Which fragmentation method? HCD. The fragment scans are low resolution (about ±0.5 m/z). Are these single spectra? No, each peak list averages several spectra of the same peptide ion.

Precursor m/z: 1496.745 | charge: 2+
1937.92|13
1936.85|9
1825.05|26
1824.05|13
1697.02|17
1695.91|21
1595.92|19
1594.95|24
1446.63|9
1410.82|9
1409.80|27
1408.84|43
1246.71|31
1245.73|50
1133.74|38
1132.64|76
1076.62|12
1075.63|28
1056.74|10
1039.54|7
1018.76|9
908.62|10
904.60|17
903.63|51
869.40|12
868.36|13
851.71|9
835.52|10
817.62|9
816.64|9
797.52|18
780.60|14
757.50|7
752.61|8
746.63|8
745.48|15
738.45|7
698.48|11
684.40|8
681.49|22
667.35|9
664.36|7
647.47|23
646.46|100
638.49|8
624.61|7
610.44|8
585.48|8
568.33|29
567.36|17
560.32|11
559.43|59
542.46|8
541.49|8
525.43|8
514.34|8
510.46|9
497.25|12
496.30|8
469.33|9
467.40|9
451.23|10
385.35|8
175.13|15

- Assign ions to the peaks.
  y1 at 175.13; y5 at 559.43; y6 at 646.46; y7 at 745.48; y8 at 816.64; y9 at 903.63; y10 at 1018.76; y11 at 1075.63; y12 at 1132.64; y13 at 1245.73; y14 at 1408.84; y15 at 1594.95; y16 at 1695.91; y17 at 1824.05; b7 at 698.48; b8 at 797.52; b11 at 1056.74; y5-H2O at 541.49; b5-NH3 at 510.46; b6-NH3 at 567.36; b7-NH3 at 681.49; b8-NH3 at 780.60; b10-NH3 at 908.62; b11-NH3 at 1039.54; a4 at 385.35; y5 M+1 at 560.32; y6 M+1 at 647.47; y7 M+1 at 746.63; y9 M+1 at 904.60; y11 M+1 at 1076.62; y12 M+1 at 1133.74; y13 M+1 at 1246.71; y14 M+1 at 1409.80; y15 M+1 at 1595.92; y16 M+1 at 1697.02

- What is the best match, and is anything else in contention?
  IAVENGNVAGMIQTWYLGGDSAVSPSTVR (prob. 99%)

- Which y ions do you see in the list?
  y1, y5, y6, y7, y8, y9, y10, y11, y12, y13, y14, y15, y16 and y17.

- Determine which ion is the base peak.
  The signal at m/z 646.46 is annotated y6: the last 6 residues (SPSTVR), charge 1+.

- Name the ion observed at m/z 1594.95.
  Peak m/z 1594.95 -> y15: the last 15 residues (WYLGGDSAVSPSTVR), charge 1+.